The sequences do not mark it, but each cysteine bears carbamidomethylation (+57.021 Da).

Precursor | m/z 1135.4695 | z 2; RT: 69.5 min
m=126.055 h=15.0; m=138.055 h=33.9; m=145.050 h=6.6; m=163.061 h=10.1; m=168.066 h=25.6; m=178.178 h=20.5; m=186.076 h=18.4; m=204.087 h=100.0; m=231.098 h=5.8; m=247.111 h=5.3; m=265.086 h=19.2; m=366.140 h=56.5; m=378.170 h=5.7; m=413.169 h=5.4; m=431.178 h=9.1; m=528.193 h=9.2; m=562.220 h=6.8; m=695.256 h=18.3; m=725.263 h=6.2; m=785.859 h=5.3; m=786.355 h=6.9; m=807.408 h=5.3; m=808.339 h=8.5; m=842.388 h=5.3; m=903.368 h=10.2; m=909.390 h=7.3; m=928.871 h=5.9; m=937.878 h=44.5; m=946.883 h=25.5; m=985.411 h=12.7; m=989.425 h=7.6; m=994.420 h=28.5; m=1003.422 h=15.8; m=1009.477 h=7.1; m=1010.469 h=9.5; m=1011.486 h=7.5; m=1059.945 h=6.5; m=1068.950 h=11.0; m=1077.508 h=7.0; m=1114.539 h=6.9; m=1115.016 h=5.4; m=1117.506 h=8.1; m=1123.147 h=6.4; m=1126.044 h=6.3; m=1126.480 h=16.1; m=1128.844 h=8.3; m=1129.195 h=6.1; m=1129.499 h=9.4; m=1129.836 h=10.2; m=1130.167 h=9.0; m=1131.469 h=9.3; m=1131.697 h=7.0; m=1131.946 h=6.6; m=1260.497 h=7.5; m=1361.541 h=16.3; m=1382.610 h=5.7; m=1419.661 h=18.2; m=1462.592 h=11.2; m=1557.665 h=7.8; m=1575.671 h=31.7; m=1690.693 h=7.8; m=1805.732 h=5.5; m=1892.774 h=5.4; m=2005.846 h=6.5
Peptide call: TETYDDYKDETTIDDSIMD
Match probability: 99%
Mods: none
Error: +6.2 ppm
Explained intensity: 39%
Observed mass: 2268.924 Da
Peptide ends: one end was not made by the enzyme
Order not shown by the fragments: T1-E2, T3-D6, K8-E10
Annotated peaks: {"b2": 231.098, "y2": 265.086, "y3": 378.170, "IDDS internal": 431.178, "y5-H2O": 562.220, "y6": 695.256, "b6": 725.263, "y7": 808.339, "b15(2+)": 903.368, "y8": 909.390, "b16-H2O(2+)": 937.878, "b16(2+)": 946.883, "b17-H2O(2+)": 994.420, "b17(2+)": 1003.422, "b18-H2O(2+)": 1059.945, "b18(2+)": 1068.950, "b10": 1260.497, "b11": 1361.541, "y12": 1382.610, "b12": 1462.592, "b13-H2O": 1557.665, "b13": 1575.671, "b14": 1690.693, "b15": 1805.732, "b16": 1892.774, "b17": 2005.846}

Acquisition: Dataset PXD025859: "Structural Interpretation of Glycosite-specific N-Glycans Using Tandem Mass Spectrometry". Experimental condition: organism: Mus musculus; material: brain; treatment: sialidase. enzyme=trypsin. Instrument: Orbitrap Fusion Lumos; fragmentation: HCD.